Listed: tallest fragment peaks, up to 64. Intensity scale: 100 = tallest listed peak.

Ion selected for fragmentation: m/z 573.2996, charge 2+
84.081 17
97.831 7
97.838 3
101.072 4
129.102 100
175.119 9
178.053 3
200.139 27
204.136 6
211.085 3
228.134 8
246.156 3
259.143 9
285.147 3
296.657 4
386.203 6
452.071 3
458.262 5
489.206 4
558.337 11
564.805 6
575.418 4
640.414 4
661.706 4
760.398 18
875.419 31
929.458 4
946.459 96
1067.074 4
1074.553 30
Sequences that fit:
1) AKADSDALQAR [0.99]
Elemental formula: C46H80N16O18
Calculated mass: 1144.5836 Da
Precursor error: +0.9 ppm
Backbone bonds with an ion: 7 of 10
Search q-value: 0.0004
Organism: Flavobacterium johnsoniae
Annotated peaks:
84.081	Imm-K-NH3
101.072	Imm-Q
175.119	y1
200.139	b2
246.156	y2
386.203	b4
558.337	y5
760.398	y7
875.419	y8
946.459	y9
1074.553	y10

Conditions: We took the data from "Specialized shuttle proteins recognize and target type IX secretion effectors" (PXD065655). Species: Flavobacterium johnsoniae. Conditions of this sample: strain: CJ1827 (streptomycin-resistant derivative of ATCC 17061); material: cell lysate; medium: Casitone Yeast Extract (CYE); extract: anti-GFP co-immunoprecipitation after DSSO cross-linking. The digesting enzyme was trypsin. The instrument in this experiment was Q Exactive Plus. Fragments with a clear isotope pattern were recalculated as singly charged ions.